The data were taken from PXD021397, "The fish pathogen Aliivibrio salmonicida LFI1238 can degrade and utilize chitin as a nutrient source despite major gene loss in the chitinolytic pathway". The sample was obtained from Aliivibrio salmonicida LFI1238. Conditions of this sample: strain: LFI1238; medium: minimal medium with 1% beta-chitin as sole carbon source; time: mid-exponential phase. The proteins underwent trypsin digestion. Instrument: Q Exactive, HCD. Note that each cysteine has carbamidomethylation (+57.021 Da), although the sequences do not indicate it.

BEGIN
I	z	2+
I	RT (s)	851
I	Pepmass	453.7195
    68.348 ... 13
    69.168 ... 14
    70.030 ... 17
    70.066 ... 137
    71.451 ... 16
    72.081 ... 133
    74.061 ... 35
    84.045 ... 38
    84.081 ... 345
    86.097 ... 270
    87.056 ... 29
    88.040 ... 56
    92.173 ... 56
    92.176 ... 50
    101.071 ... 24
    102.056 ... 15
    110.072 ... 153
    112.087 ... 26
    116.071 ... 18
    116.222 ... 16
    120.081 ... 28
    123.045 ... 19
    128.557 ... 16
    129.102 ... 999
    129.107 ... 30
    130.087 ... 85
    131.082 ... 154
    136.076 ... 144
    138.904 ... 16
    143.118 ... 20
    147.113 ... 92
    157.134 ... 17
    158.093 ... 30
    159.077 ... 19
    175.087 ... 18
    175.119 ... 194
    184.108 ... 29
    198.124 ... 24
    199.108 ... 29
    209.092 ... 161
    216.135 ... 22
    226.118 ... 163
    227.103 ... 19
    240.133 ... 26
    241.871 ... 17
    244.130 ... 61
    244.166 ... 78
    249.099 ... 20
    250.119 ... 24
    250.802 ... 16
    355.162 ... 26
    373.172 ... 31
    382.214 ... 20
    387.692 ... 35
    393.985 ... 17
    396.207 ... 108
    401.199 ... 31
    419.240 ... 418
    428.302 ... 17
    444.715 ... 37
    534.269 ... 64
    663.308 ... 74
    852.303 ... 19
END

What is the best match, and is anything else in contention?
  DKEDPFR | 99%

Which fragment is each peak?
ion	m/z
P immonium	70.066
E-H2O immonium	84.045
K-NH3 immonium	84.081
a_1	88.040
E immonium	102.056
R-NH3 immonium	112.087
F immonium	120.081
y_1-NH3	158.093
y_1	175.119
a_2	216.135
b_2-H2O	226.118
b_2-NH3	227.103
b_2	244.130
b_3-H2O	355.162
b_3	373.172
y_6-NH3^2+	387.692
y_6^2+	396.207
y_3	419.240
precursor-H2O^2+	444.715
y_4	534.269
y_5	663.308